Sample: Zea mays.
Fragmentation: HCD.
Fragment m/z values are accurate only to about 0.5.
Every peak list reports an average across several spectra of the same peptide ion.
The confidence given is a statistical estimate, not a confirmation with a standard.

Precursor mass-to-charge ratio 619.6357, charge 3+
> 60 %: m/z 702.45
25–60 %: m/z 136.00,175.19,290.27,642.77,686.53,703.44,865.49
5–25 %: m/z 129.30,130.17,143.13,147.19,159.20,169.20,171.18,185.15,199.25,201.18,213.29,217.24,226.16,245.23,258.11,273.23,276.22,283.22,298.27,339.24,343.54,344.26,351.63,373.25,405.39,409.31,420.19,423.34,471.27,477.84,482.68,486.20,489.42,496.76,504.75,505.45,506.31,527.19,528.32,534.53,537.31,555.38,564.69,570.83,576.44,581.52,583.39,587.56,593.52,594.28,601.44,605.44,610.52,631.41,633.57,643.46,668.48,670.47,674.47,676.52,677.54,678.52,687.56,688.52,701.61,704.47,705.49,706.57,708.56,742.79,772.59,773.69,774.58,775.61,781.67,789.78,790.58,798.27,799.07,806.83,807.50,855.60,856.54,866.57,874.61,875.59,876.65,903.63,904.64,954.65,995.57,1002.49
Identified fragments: [(175.19, "y1 +R"), (290.27, "y2 +D"), (405.39, "y3 +D"), (506.31, "y4 +T"), (605.44, "y5 +V"), (702.45, "y6 +P"), (865.49, "y7 +Y"), (1002.49, "y8 +H"), (642.77, "y11 2+ +PGQ"), (686.53, "y12 2+ +S"), (742.79, "y13 2+ +L"), (806.83, "y14 2+ +Q"), (245.23, "b2 +FP"), (373.25, "b3 +Q"), (670.47, "b6 +LSP"), (496.76, "b9 2+ +GQH"), (676.52, "b12 2+ +YPV"), (273.23, "y2-NH3"), (677.54, "y12-H2O 2+"), (555.38, "b5-H2O"), (217.24, "a2"), (855.60, "y15 2+ or b8"), (703.44, "y6 M+1"), (866.57, "y7 M+1")]
What it could be: {"FPQLSPGQHYPVTDDR": "99%"}
Molecular formula: C83H121N23O26
Calculated mass: 1855.8853 Da
Share of listed intensity explained: 39%
Cleavages seen: 13 of 15
Residues whose order the peaks leave open: F1-P2, G7-Q8